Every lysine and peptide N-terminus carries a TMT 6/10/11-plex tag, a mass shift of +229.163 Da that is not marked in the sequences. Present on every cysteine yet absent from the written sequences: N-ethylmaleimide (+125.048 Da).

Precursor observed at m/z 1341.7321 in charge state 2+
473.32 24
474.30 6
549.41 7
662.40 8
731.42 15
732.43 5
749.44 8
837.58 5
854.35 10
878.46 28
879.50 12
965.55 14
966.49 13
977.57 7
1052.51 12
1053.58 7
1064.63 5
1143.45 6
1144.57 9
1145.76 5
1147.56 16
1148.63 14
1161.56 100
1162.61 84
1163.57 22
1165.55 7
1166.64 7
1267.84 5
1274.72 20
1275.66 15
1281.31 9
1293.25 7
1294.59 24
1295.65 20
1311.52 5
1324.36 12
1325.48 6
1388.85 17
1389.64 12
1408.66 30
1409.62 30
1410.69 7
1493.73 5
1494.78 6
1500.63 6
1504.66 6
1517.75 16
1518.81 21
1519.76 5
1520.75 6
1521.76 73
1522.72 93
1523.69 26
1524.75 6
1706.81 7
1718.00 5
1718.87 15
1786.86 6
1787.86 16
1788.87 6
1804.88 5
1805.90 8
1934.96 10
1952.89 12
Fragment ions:
y9	1161.56
y9 isotope	1162.61
b12	1521.76
b11	1408.66
b11 isotope	1409.62
y6	878.46
y2	473.32
b10	1294.59
y10	1274.72
b10 isotope	1295.65
y11	1388.85
b9-H2O	1147.56
y12	1517.75
b15-NH3	1787.86
y10 isotope	1275.66
y5 or b5-H2O	731.42
b9-H2O isotope	1148.63
b7	965.55
y6 isotope	879.50
b8	1052.51
b16-NH3	1934.96
y9-NH3 or y20-H2O++	1144.57
b5	749.44
b4	662.40
b9	1165.55
b3	549.41
y7	977.57
b9 isotope	1166.64
b8 isotope	1053.58
y2 isotope	474.30
b12-NH3	1504.66
b15-H2O	1786.86
b15-NH3 isotope	1788.87
y14	1718.00
a12	1493.73
b15	1804.88
y8	1064.63
Shortlist:
* FTALSSESIENLPSVFGSNPK - very strong
PTMs: only the fixed ones
Molecular formula: C115[13C]8H194N26[15N]2O38
Theoretical neutral mass: 2681.4318 Da
Precursor error: +6.7 ppm
Share of listed intensity explained: 67%
Cleavages seen: 13 of 20
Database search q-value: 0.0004
Measured neutral mass: 2681.450 Da
Order taken from the database: F1-A3, S6-E7, F16-N19, P20-K21

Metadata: This sample is of Mus musculus origin. Proteins were digested with trypsin. Spectra were acquired by CID fragmentation; the instrument was LTQ Orbitrap Velos. Low-resolution MS/MS; allow 0.5 m/z on fragment masses.